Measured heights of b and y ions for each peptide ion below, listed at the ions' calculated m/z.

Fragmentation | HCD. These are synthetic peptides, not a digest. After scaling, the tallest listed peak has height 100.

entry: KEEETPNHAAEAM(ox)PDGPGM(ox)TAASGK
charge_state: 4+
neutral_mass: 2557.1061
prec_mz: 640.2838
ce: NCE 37
masses: [1454.622,1307.586,1107.506,1104.499,1086.470,1036.469,1007.446,965.432,939.402,892.419,862.365,835.398,833.854,738.345,727.814,709.298,681.324,654.297,618.778,554.257,552.753,534.288,518.738,516.230,504.227,485.545,483.220,446.713,433.241,418.203,387.187,362.203,291.166,258.145,204.134,147.113]
heights: [3,4,4,9,8,5,5,7,3,27,3,20,2,26,35,1,11,100,100,45,14,37,42,6,1,1,38,9,26,38,5,31,44,6,26,12]
ion: ["b13","b12","b10","y12","y22++","b9","y11","b8","b18++","y10","b16++","y9","b15++","y8","b13++","b20+++","y7","b12++","b11++","b10++","y12++","y6","b9++","b4","y11++","b13+++","b8++","y10++","y5","y9++","b3","y4","y3","b2","y2","y1"]

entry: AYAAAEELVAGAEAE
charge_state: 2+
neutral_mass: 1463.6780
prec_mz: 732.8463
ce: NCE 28
masses: [1117.552,1046.515,989.494,918.457,819.388,759.388,706.304,646.304,577.262,547.236,476.199,448.219,377.182,348.140,306.145,235.108,219.098,148.060]
heights: [12,18,15,22,30,7,19,10,7,21,9,12,19,15,19,9,59,100]
ion: ["b12","b11","b10","b9","b8","y8","b7","y7","b6","y6","y5","b5","b4","y3","b3","b2","y2","y1"]

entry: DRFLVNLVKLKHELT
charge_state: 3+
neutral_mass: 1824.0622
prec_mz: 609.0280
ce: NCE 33
masses: [1198.731,1085.647,967.594,957.552,868.525,858.483,853.509,796.967,745.399,740.430,732.446,703.940,663.916,631.356,627.346,599.869,540.842,532.288,499.251,484.300,434.766,429.745,419.204,373.203,362.192,316.182,272.135,233.150,120.066]
heights: [3,3,12,34,45,64,6,29,100,21,10,3,11,38,14,12,3,35,21,6,11,15,6,21,5,5,4,20,25]
ion: ["b10","b9","y8","b8","y7","b7","b14++","b13++","b6","y6","b12++","y12++","b11++","b5","y5","b10++","y9++","b4","y4","y8++","y7++","b7++","b3","b6++","y3","b5++","b2","y2","y1"]

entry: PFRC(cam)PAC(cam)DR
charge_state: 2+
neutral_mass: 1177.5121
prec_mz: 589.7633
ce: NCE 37
masses: [1004.408,778.297,729.350,618.266,541.237,467.703,401.230,245.128,175.119]
heights: [46,42,9,43,6,14,19,14,100]
ion: ["b8","y6","b6","y5","y8++","y7++","b3","b2","y1"]

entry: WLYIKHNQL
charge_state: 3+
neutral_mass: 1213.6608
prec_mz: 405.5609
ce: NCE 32
masses: [915.505,752.441,639.357,511.262,478.261,463.234,458.256,376.724,300.171,132.102]
heights: [18,44,66,48,18,15,43,17,14,100]
ion: ["y7","y6","y5","y4","b7++","b3","y7++","y6++","b2","y1"]

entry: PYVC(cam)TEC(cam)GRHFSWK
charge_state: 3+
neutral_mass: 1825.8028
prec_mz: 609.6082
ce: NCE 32
masses: [1467.626,1307.595,1206.547,1077.505,865.382,783.851,747.816,734.316,654.301,630.766,567.293,539.256,420.224,360.192,333.192,261.123,147.113]
heights: [6,7,6,12,83,100,5,64,18,5,5,5,15,5,14,57,38]
ion: ["y11","y10","y9","y8","y13++","y12++","b12++","y11++","y10++","b10++","y4","y8++","y3","b3","y2","b2","y1"]

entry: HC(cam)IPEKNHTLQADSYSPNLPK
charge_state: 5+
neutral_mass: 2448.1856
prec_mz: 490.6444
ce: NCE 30
masses: [816.383,772.867,715.354,680.345,679.835,655.377,615.806,568.345,544.591,515.581,508.740,477.238,471.293,453.559,411.181,373.178,357.250,298.097,284.676,244.166,147.113]
heights: [27,21,18,21,21,38,16,100,35,44,13,14,8,8,39,4,17,36,42,85,37]
ion: ["b14++","b13++","b12++","y18+++","b11++","y6","b10++","y5","b14+++","b13+++","b8++","b12+++","y4","b11+++","b3","b9+++","y3","b2","y5++","y2","y1"]

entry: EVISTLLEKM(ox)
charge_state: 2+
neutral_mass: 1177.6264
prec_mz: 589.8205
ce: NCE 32
masses: [950.523,837.439,750.407,649.359,536.275,525.299,429.234,423.191,342.202,294.148,229.118,166.053]
heights: [52,100,33,34,48,8,7,34,15,49,78,40]
ion: ["y8","y7","y6","y5","y4","y9++","b4","y3","b3","y2","b2","y1"]

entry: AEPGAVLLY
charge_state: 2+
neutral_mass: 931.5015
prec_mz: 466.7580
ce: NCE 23
masses: [732.429,638.351,525.267,426.198,408.249,295.165,201.087,182.081]
heights: [13,16,7,2,3,8,8,100]
ion: ["y7","b7","b6","b5","y3","y2","b2","y1"]

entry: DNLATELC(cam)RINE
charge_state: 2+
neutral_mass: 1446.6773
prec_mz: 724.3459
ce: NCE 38
masses: [1218.615,1105.531,1073.504,1034.494,933.446,804.403,757.373,691.319,531.289,414.198,375.187,343.161,262.103,230.077,148.060]
heights: [2,26,5,33,14,21,1,15,7,4,1,22,4,100,3]
ion: ["y10","y9","b9","y8","y7","y6","b7","y5","y4","b4","y3","b3","y2","b2","y1"]